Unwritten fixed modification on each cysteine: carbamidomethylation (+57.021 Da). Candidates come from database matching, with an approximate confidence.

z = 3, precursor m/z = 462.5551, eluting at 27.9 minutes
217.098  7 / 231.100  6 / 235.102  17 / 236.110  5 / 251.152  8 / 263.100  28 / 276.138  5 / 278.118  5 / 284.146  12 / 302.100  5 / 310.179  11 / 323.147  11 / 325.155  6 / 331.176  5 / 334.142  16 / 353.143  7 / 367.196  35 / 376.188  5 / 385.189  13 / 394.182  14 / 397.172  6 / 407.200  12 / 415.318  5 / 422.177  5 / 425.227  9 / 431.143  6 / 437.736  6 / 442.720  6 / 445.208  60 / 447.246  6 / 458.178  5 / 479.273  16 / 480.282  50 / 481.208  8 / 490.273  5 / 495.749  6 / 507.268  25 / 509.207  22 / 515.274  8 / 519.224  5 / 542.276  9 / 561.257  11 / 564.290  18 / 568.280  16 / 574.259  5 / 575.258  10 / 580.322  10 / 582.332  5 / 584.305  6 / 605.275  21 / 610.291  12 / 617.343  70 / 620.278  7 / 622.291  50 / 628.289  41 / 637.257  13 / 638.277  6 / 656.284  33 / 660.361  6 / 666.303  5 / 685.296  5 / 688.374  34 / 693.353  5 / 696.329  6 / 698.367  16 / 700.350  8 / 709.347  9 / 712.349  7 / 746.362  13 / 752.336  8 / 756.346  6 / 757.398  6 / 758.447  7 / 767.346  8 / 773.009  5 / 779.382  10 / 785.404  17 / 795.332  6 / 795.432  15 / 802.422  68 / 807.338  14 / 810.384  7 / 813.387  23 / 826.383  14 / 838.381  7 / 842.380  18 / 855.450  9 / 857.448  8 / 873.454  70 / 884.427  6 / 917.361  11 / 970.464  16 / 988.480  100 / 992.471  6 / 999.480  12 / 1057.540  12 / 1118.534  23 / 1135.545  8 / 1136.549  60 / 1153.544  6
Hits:
1. SYFDANAHLGYK	0.99
Formula: C64H88N16O19
Error: +1.7 ppm
Share of listed intensity explained: 37%
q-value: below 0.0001
Stretches of unproven order: S1-Y2
Matched peaks:
y2 310.179
y3 367.196
y4 480.282
y5 617.343
y6 688.374
y7 802.422
y8 873.454
y9 988.480
y10 1135.545
y10²⁺ 568.280
b11²⁺ 620.278
y7-NH3 785.404
y9-H2O 970.464
y10-NH3 1118.534
int(NAH) 323.147
int(FDA) 334.142
int(ANAH) 394.182

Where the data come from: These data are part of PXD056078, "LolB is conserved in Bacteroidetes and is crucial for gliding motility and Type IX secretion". Organism of origin: Flavobacterium johnsoniae. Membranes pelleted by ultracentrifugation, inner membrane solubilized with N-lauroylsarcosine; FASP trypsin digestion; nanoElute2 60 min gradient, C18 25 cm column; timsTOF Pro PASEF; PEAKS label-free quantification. Protease: trypsin. The mass spectrometer used for acquisition was timsTOF Pro.